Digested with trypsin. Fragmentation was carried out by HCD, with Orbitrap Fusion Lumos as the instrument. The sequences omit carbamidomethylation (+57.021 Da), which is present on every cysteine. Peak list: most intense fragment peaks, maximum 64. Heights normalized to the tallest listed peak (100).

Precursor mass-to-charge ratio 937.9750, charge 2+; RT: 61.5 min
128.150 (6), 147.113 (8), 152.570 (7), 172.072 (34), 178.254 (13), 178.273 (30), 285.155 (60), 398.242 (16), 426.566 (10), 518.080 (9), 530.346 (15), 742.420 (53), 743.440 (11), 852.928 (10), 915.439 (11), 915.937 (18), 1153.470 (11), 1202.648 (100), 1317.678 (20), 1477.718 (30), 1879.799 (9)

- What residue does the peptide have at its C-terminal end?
  Lysine, symbol K.

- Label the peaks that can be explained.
  y1 at 147.11; y4 at 530.35; y6 at 742.42; y10 at 1202.65; y11 at 1317.68; y12 at 1477.72; b1 at 172.07; b2 at 285.16; b3 at 398.24

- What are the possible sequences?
  [Carbamyl]-QLICDPSYIPDRVQK [0.90]

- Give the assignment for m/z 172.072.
  The peak at m/z 172.072 belongs to b1, i.e. the first residue (Q), charge 1+.

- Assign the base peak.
  Peak at m/z 1202.648, assigned y10: the last 10 residues (PSYIPDRVQK), charge 1+.

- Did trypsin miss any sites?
  1 left uncut: after R12.